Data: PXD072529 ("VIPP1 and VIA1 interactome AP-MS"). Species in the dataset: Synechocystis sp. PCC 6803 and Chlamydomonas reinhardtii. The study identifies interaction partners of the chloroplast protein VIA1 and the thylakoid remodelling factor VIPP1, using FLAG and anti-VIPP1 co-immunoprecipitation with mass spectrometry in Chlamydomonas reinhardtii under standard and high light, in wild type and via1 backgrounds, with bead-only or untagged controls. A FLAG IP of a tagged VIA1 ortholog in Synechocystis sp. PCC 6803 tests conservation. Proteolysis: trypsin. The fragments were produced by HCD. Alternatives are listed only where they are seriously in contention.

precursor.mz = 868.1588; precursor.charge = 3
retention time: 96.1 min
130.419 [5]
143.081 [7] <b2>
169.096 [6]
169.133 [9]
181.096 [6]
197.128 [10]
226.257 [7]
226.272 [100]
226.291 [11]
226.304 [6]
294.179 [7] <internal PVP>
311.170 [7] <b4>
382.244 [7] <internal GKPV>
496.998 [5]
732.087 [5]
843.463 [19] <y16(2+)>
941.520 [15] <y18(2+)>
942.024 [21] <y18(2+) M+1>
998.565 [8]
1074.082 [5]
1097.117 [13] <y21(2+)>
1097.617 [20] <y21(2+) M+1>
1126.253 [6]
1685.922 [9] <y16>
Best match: AAAPVPTLPVPSW[+3.9949]ALGKPVSLDAVNK, 0.30
Observed mass: 2601.455 Da